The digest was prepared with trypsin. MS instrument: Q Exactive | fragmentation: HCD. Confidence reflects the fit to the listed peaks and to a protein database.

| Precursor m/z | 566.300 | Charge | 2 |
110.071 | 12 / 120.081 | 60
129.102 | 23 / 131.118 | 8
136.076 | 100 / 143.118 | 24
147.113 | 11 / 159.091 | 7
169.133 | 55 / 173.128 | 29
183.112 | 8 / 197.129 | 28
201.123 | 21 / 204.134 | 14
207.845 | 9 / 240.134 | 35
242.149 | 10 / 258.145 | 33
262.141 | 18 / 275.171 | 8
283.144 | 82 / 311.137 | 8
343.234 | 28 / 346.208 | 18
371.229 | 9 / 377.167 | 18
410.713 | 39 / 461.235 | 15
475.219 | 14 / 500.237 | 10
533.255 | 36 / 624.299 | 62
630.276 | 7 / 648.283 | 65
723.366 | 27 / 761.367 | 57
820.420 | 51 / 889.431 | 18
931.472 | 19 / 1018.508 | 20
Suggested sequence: LSGILN(deam)GVDDK [confident, 99%]
Mods: deamidation on N6; Calculated mass: 1130.5819 Da; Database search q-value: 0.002; Precursor neutral mass: 1130.585 Da; Residues whose order the peaks leave open: G7-V8
Assignments:
129.102 → y1-H2O
147.113 → y1
173.128 → a2
183.112 → b2-H2O
201.123 → b2
240.134 → b3-H2O
258.145 → b3
262.141 → y2
343.234 → a4
371.229 → b4
377.167 → y3
533.255 → y5
630.276 → y6-H2O
648.283 → y6
761.367 → y7
931.472 → y9
1018.508 → y10